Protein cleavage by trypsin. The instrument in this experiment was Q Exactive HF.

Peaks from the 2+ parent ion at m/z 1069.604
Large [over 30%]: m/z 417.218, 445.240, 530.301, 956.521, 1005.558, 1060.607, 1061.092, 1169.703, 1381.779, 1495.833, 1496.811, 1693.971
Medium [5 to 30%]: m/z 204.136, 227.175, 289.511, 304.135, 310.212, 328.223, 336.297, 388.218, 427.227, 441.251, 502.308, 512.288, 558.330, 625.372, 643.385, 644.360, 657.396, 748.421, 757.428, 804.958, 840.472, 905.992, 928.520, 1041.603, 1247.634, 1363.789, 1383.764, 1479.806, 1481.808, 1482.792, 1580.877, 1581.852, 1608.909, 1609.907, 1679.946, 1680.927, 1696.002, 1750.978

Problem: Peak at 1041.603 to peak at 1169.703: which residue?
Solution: The gap comes to 128.100. The residue that fits is lysine (K), residue mass 128.095.

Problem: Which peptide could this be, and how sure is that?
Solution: ILTMAINPDKIRDVIGPSGK
Reliability: 99%
Could also be: none in contention

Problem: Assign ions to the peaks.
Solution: 204.136 y2+ | 227.175 b2+ | 304.135 internal TMA | 310.212 b3-H2O+ | 328.223 b3+ | 388.218 y4+ | 417.218 internal LTMA | 427.227 y5-H2O+ | 441.251 b4-H2O+ | 445.240 y5+ | 502.308 a5+ | 512.288 b5-H2O+ | 530.301 b5+ | 558.330 y6+ | 625.372 b6-H2O+ | 643.385 b6+ | 657.396 y7+ | 748.421 y14++ | 757.428 b7+ | 804.958 y15++ | 840.472 y16++ | 905.992 y17++ | 928.520 y9+ | 956.521 y18++ | 1041.603 y10+ | 1060.607 precursor-H2O++ | 1061.092 precursor-NH3++ | 1169.703 y11+ | 1381.779 y13+ | 1481.808 b13+ | 1495.833 y14+ | 1580.877 b14+ | 1608.909 y15+ | 1609.907 y15+ M+1 | 1679.946 y16+ | 1693.971 b15+ | 1750.978 b16+